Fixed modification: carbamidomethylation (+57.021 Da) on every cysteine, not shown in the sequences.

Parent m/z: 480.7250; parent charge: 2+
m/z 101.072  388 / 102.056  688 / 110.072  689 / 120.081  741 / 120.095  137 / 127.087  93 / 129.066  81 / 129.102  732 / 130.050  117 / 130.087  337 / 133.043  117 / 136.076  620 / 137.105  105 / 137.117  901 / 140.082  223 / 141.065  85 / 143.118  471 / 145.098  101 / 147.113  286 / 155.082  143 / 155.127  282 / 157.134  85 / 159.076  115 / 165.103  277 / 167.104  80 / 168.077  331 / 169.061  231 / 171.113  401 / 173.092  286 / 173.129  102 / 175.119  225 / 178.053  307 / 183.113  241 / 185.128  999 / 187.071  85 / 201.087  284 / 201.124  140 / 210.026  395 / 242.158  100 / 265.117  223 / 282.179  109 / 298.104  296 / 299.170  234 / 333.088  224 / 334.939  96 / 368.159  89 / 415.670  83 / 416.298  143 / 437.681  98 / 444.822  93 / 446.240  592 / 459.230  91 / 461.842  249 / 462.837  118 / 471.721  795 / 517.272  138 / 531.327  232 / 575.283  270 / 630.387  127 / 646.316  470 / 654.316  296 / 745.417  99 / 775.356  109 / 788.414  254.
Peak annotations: a1 (101.072), imm E (102.056), imm F (120.081), b2-H2O (168.077), b2-NH3 (169.061), y1 (185.128), b3-NH3 (298.104), y2 (299.170), b4-H2O (368.159), y3 (446.240), p-H2O²⁺ (471.721), y4 (575.283), y5 (646.316), y6 (775.356)
Peptide candidates:
- QGEAEFNR(+10) [99%]
PTMs: a heavy SILAC label on R8
Formula: C33[13C]6H59N9[15N]4O15
Theoretical neutral mass: 959.4336 Da
Intensity explained: 36%
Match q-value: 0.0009
Observed mass: 959.435 Da

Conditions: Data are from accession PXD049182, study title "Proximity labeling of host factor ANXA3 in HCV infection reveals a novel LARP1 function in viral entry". Experimental condition: organism: Homo sapiens; hepatitis C virus; strain: Huh7.5; material: cell lysate streptavidin pull-down; extract: biotinylated proteins, streptavidin enrichment, in-gel trypsin digest. The protein sample was treated with trypsin for digestion. Data were collected with HCD fragmentation on Q Exactive.